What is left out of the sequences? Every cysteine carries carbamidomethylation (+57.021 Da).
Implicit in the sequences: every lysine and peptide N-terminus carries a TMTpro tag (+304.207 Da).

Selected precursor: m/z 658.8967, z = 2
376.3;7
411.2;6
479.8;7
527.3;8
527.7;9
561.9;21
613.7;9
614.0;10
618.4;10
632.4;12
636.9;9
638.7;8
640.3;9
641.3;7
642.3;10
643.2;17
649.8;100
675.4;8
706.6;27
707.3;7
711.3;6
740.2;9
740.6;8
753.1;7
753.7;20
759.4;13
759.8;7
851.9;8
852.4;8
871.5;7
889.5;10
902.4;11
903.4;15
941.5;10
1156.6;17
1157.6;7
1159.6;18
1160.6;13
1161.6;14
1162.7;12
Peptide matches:
#1 AAVETLPGVR	probable
Chemical formula: C52[13C]7H102N14[15N]2O17; Monoisotopic mass: 1315.7784 Da; Error: +0.3 ppm; Bond coverage: 3 of 9; Species: Streptomyces formicae
Peak assignments:
376.3	b1
411.2	y4-17
642.3	y6
649.8	precursor-18^2+
675.4	b4
852.4	y8-18
871.5	b6-18
889.5	b6
941.5	y9

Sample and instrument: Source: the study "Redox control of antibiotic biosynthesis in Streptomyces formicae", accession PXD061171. The sample was sourced from Streptomyces formicae. The sample: material: whole-cell biomass; medium: SFM agar; time: 5 days growth. The proteins were cleaved with trypsin. Instrument: Orbitrap Eclipse, CID. Fragments were measured at unit resolution, so match them within 0.5 m/z.